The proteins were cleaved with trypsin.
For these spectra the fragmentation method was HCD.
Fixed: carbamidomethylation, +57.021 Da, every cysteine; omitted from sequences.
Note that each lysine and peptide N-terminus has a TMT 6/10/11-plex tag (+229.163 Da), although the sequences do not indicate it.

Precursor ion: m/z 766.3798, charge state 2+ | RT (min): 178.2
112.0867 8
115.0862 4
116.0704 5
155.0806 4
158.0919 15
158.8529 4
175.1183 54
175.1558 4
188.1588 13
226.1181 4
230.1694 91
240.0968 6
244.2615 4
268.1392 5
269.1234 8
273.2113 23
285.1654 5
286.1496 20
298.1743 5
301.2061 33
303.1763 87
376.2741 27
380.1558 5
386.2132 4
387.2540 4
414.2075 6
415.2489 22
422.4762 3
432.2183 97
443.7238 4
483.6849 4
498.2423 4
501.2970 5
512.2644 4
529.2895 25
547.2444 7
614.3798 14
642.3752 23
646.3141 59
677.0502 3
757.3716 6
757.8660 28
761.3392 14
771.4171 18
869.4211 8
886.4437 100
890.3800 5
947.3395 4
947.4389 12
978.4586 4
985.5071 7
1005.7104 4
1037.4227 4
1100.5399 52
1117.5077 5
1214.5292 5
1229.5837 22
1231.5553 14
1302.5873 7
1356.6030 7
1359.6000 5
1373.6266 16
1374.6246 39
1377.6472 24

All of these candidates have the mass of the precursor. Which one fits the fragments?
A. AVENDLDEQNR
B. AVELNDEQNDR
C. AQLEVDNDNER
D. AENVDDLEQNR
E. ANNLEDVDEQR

E (ANNLEDVDEQR).

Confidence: 99%
Ion assignments: 175.12 (y1) | 303.18 (y2) | 432.22 (y3) | 547.24 (y4) | 646.31 (y5) | 761.34 (y6) | 890.38 (y7) | 1117.51 (y9) | 1231.56 (y10) | 301.21 (b1) | 415.25 (b2) | 529.29 (b3) | 642.38 (b4) | 771.42 (b5) | 886.44 (b6) | 985.51 (b7) | 1100.54 (b8) | 1229.58 (b9) | 158.09 (y1-NH3) | 285.17 (y2-H2O) | 286.15 (y2-NH3) | 414.21 (y3-H2O) | 1214.53 (y10-NH3) | 512.26 (b3-NH3) | 869.42 (b6-NH3) | 273.21 (a1) | 387.25 (a2) | 501.30 (a3) | 614.38 (a4) | 757.37 (precursor-H2O++) | 757.87 (precursor-NH3++) | 112.09 (immonium R-NH3) | 230.17 (cleaved tag)